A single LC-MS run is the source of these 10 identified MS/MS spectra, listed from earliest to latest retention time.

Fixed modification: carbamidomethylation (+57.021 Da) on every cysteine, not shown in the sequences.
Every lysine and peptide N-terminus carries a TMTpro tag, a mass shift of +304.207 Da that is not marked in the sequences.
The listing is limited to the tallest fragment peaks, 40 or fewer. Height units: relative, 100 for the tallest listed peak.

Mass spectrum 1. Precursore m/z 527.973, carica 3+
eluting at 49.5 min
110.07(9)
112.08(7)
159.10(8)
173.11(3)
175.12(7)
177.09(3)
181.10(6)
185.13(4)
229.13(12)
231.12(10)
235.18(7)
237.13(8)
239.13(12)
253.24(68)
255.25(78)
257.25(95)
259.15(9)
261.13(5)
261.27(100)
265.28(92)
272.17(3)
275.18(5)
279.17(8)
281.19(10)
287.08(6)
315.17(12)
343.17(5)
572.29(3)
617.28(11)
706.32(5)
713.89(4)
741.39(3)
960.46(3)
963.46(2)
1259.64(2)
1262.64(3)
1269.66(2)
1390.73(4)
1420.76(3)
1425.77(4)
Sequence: IKDCGQPR
Reliability: 90%
Close rivals: none in contention
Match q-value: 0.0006; Protein's organism: Cricetulus griseus; Residues whose order the peaks leave open: I1-D3, G5-Q6
Labelled peaks:
mz,ion
175.12,y(1)
229.13,y(4)²⁺
272.17,y(2)
617.28,y(5)

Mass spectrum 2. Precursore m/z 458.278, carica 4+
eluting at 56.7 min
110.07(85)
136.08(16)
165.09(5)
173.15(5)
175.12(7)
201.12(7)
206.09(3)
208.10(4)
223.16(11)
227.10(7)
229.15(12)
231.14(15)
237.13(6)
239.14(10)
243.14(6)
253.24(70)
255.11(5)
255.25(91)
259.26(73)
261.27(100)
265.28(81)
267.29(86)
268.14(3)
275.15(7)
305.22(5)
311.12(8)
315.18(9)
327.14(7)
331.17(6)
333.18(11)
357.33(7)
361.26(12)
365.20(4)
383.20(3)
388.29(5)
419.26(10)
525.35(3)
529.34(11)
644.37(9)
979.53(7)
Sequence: NKPTHDILQR
Reliability: 98%
Close rivals: none in contention
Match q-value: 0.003; Residues whose order the peaks leave open: P3-H5, I7-Q9
Labelled peaks:
mz,ion
110.07,Imm-H
175.12,y(1)
305.22,whole tag
419.26,b(1)
529.34,y(4)
644.37,y(5)
979.53,y(8)

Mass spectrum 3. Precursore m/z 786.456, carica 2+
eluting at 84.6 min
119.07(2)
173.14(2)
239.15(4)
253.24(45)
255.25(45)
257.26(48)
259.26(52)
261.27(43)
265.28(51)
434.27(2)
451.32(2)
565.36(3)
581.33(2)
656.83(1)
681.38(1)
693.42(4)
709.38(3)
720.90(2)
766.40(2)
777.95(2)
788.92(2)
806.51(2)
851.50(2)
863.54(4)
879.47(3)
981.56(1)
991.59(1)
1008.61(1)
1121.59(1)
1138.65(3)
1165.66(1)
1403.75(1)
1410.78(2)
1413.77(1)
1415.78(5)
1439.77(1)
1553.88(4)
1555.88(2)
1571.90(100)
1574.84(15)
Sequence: EFQGLQNK
Reliability: 90%
Close rivals: none in contention
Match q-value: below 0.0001; Protein's organism: Cricetulus griseus; Residues whose order the peaks leave open: none
Labelled peaks:
mz,ion
451.32,y(1)
565.36,y(2)
581.33,b(2)
681.38,a(3)
693.42,y(3)
709.38,b(3)
766.40,b(4)
777.95,p-NH3²⁺
806.51,y(4)
863.54,y(5)
879.47,b(5)
991.59,y(6)
1121.59,b(7)
1138.65,y(7)
1571.90,p

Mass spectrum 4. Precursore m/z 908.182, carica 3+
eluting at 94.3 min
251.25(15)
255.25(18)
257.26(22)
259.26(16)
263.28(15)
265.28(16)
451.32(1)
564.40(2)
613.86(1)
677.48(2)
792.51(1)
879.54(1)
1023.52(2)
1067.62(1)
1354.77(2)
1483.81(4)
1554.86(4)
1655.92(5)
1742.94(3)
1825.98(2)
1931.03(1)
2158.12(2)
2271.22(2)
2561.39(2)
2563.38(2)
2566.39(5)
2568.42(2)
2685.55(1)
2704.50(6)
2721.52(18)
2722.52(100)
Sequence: TKDSSVQEATSTSDILK
Reliability: 90%
Close rivals: none in contention
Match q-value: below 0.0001; Residues whose order the peaks leave open: T1-V6
Labelled peaks:
mz,ion
451.32,y(1)
564.40,y(2)
613.86,b(6)²⁺
677.48,y(3)
792.51,y(4)
879.54,y(5)
1023.52,b(14)²⁺
1067.62,y(7)
1354.77,b(7)
1483.81,b(8)
1554.86,b(9)
1655.92,b(10)
1742.94,b(11)
1825.98,b(12)-H2O
1931.03,b(13)
2722.52,p

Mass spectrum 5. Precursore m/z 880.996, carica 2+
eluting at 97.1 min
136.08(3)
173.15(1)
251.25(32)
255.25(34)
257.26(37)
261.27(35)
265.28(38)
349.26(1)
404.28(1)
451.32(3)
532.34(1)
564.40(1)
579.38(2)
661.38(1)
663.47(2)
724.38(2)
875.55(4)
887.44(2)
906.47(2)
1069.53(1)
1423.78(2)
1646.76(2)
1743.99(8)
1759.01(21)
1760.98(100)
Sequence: VQEMNYIQK
Reliability: 90%
Close rivals: none in contention
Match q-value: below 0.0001; Residues whose order the peaks leave open: M4-N5
Labelled peaks:
mz,ion
136.08,Imm-Y
404.28,b(1)
451.32,y(1)
532.34,b(2)
579.38,y(2)
661.38,b(3)
906.47,b(5)
1069.53,b(6)
1760.98,p
Looks chimeric with: SSGTSYPDVLK/2 at m/z 881.50, with y(2) 564.40, y(3) 663.47, b(5) 724.38, y(5) 875.55, b(6) 887.44

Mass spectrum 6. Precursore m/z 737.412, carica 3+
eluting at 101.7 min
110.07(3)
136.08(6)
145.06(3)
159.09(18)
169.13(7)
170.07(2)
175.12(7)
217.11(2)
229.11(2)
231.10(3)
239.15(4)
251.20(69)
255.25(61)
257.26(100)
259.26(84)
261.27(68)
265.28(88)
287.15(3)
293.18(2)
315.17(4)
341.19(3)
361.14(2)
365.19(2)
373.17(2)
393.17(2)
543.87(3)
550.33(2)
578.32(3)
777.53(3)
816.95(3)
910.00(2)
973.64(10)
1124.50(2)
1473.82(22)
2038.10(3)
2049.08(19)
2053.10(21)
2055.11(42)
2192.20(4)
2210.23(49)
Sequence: SWCQEELPVAVKR
Reliability: 90%
Close rivals: none in contention
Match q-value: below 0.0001; Residues whose order the peaks leave open: C3-E6, P8-V9, A10-K12
Labelled peaks:
mz,ion
159.09,Imm-W
175.12,y(1)
543.87,y(7)²⁺
550.33,a(2)
578.32,b(2)
777.53,y(4)
816.95,y(11)²⁺
910.00,y(12)²⁺
973.64,y(6)
1124.50,b(6)
2210.23,p

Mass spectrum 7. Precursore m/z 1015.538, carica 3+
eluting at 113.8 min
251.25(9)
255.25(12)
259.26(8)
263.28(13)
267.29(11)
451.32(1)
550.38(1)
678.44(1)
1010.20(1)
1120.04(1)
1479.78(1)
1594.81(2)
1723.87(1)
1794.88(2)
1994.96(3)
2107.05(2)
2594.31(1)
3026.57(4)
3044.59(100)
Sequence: KNPGMGNGDDEAAELMQQVK
Reliability: 90%
Close rivals: none in contention
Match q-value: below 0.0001; Residues whose order the peaks leave open: K1-D9, A13-E14, L15-M16
Labelled peaks:
mz,ion
451.32,y(1)
550.38,y(2)
678.44,y(3)
1120.04,b(16)²⁺
1479.78,b(9)
1594.81,b(10)
1723.87,b(11)
1794.88,b(12)
1994.96,b(14)
2594.31,b(19)
3044.59,p

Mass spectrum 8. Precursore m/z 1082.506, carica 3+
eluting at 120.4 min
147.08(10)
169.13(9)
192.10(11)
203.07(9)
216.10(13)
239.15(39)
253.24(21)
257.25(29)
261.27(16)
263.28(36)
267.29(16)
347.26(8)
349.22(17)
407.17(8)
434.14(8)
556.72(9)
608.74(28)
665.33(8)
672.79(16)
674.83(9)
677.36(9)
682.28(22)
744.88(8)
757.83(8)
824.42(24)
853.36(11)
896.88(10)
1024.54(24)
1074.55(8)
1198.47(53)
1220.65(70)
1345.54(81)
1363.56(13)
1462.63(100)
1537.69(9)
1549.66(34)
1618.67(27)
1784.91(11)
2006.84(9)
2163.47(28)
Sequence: SCGSSCADSFVSSSSSQPVSIFSTSQVR
Reliability: 90%
Close rivals: none in contention
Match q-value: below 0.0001; Protein's organism: Cricetulus griseus; Residues whose order the peaks leave open: S1-F10, S13-Q17, P18-V19, S20-I21, S23-R28
Labelled peaks:
mz,ion
203.07,int(DS)
216.10,int(SQ)
434.14,int(SCAD)
677.36,y(6)
824.42,y(7)
1024.54,y(9)
1220.65,y(11)
1345.54,b(10)-H2O
1363.56,b(10)
1462.63,b(11)
1549.66,b(12)
1618.67,b(13)-H2O

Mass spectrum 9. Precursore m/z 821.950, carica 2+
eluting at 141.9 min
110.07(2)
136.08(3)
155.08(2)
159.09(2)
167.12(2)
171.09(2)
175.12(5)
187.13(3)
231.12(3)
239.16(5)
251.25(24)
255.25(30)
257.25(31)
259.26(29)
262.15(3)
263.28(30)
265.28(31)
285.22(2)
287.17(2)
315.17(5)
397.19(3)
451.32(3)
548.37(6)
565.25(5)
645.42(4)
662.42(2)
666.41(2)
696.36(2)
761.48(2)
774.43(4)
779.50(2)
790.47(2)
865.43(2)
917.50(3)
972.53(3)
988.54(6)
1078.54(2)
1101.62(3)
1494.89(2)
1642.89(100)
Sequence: FITLLADTSDSR
Reliability: 90%
Close rivals: none in contention
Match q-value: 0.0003; Residues whose order the peaks leave open: F1-I2, L5-D7, T8-D10
Labelled peaks:
mz,ion
175.12,y(1)
262.15,y(2)
565.25,y(5)
666.41,b(3)
761.48,b(4)-H2O
779.50,b(4)
1078.54,y(10)
1642.89,p

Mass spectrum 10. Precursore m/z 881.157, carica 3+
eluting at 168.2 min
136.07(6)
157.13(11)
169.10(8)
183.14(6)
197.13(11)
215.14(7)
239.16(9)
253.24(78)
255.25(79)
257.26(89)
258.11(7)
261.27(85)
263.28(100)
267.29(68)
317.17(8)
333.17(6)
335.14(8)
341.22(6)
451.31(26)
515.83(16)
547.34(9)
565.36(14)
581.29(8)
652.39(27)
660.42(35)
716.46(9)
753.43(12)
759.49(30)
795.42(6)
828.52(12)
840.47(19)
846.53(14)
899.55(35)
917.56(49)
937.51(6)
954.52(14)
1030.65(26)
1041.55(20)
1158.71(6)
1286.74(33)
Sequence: ELLVSALQELEASNSTSNK
Reliability: 99%
Close rivals: none in contention
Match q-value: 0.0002; Residues whose order the peaks leave open: E1-L2, E9-A12
Labelled peaks:
mz,ion
451.31,y(1)
547.34,b(2)
565.36,y(2)
652.39,y(3)
660.42,b(3)
753.43,y(4)
759.49,b(4)
828.52,b(5)-H2O
840.47,y(5)
846.53,b(5)
899.55,b(6)-H2O
917.56,b(6)
954.52,y(6)
1030.65,b(7)
1041.55,y(7)
1158.71,b(8)

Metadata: Sample: Cricetulus griseus. Sample details: run type: fraction series; strain: CHO-K1 GS; material: cells; extract: tryptic peptides, high pH reversed-phase fraction; fraction: fraction 3. The protein sample was treated with trypsin for digestion. MS/MS acquired on timsTOF Pro.